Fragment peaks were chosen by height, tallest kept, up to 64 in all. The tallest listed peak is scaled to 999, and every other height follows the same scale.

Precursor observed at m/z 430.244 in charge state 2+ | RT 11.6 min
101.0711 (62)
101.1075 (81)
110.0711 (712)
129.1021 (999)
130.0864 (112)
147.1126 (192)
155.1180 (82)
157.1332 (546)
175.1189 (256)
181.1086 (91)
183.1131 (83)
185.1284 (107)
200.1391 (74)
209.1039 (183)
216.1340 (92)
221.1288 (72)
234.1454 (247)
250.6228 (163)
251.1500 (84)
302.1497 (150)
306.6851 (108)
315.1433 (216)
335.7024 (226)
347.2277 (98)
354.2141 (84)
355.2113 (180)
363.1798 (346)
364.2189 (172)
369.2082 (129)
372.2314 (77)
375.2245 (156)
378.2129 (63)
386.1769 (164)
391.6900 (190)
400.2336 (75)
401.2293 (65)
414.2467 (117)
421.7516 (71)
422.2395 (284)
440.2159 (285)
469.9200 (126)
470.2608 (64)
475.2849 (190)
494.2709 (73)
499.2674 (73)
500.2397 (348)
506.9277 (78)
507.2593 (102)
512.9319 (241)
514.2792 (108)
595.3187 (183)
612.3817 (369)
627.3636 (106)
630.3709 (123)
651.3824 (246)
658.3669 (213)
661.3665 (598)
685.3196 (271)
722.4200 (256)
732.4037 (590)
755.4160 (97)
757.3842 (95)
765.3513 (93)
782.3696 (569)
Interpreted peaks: y1 = 175.1189, y5 = 651.3824, y6 = 722.4200, b2 = 209.1039, a2 = 181.1086, Imm-H = 110.0711
Top hit: HAISYIR - high
PTMs: none; Chemical formula: C39H62N12O10; Monoisotopic mass: 858.4712 Da; Explained intensity: 14%; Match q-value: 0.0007; Species: Akkermansia muciniphila
Looks chimeric with: ALEKRPFPPGQHGMR [z=4] - b2 = 185.1284, y3 = 363.1798, y4 = 500.2397, y6 = 685.3196, y7 = 782.3696

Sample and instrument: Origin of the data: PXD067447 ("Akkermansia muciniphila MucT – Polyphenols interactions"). The sample is from Akkermansia muciniphila ATCC BAA-835. Proteolysis: trypsin. Precursors were fragmented using HCD; instrument: Orbitrap Exploris 480.